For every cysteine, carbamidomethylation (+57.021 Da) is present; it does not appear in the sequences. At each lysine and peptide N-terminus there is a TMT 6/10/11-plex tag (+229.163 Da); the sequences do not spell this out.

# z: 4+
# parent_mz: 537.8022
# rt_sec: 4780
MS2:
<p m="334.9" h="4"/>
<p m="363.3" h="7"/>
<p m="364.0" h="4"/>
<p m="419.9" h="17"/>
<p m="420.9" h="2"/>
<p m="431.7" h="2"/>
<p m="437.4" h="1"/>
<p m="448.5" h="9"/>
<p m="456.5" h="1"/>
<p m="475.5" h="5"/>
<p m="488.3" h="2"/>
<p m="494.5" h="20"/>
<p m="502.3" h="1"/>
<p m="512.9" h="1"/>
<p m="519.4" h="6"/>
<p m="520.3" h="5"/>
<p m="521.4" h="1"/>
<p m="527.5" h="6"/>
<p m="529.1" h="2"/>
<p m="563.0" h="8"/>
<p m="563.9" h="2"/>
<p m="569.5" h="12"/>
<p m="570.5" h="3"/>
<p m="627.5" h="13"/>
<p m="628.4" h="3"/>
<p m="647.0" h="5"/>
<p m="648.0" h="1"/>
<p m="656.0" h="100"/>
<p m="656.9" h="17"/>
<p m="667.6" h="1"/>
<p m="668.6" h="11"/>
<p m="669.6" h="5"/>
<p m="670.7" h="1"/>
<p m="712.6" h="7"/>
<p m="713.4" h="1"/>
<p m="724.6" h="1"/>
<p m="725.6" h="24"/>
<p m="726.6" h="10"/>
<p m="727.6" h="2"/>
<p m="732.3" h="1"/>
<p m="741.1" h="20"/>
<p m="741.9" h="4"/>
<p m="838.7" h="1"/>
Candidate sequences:
  LILVGLGESPTTEDYRR (0.99)
Molecular formula: C92[13C]4H159N24[15N]O30
Calculated mass: 2147.1789 Da
Mass error: +0.4 ppm
Intensity explained: 74%
Cleavages seen: 7 of 16
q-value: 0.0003
Precursor neutral mass: 2147.180 Da
Interpreted peaks: b7 2+ (448.5); y12 3+ (475.5); y3 or y13 3+ (494.5); y8 2+ (519.4); y14 3+ (527.5); y9 2+ (563.0); b3 (569.5); b3 iso1 (570.5); y10 2+ (627.5); y11 2+ (656.0); b4 (668.6); b4 iso1 (669.6); y12 2+ (712.6); b5 (725.6); b5 iso1 (726.6); y13 2+ (741.1)

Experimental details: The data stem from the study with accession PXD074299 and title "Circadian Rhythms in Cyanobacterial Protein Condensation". Origin (species): Synechococcus elongatus PCC 7942 = FACHB-805. The sample: strain: PCC 7942; time: dawn; extract: insoluble pellet fraction. Digestion protease: trypsin. For these measurements the instrument was Orbitrap Fusion Lumos and fragmentation was done by CID. MS2 resolution: low (0.5 m/z tolerance).